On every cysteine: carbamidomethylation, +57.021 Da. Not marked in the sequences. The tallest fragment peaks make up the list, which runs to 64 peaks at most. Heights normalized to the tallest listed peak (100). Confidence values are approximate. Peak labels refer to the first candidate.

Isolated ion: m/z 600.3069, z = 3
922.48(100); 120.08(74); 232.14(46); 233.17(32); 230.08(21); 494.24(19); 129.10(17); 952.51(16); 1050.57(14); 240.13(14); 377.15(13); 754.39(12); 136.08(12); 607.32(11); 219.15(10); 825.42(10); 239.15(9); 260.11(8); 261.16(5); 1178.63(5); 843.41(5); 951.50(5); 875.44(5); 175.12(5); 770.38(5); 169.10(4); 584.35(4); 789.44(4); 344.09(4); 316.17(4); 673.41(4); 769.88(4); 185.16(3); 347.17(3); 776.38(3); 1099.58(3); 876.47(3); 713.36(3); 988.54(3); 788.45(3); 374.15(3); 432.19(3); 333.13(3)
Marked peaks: 175.12 (y1), 232.14 (y2), 347.17 (y3), 494.24 (y4), 607.32 (y5), 754.39 (y6), 825.42 (y7), 922.48 (y8), 1050.57 (y9), 1178.63 (y10), 769.88 (y13(2+)), 843.41 (y14(2+)), 261.16 (b2), 233.17 (a2), 169.10 (int PA), 230.08 (int DN), 260.11 (int MQ), 316.17 (int PAF), 374.15 (int NMQ), 377.15 (int FDN), 120.08 (immonium F), 770.38 (y13(2+)+i)
Top hit: IFDNMQKPAFIFDGR
Probability: 99%
PTMs: none; Chemical formula: C83H123N21O22S; Precursor error: +6.5 ppm; Bonds covered: 12 of 14; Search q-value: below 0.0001; Species: Arabidopsis thaliana

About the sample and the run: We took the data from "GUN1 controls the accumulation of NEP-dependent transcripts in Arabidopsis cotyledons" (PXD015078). Sampled organism(s): Arabidopsis thaliana. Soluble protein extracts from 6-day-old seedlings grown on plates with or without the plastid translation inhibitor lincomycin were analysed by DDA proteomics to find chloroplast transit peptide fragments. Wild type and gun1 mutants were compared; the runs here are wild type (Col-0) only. The sample: strain: Col-0; genotype: wild type; material: seedlings (cotyledons); treatment: lincomycin; time: 6 days after sowing; extract: soluble protein fraction. Protein digestion was performed with trypsin. Source instrument: Q Exactive.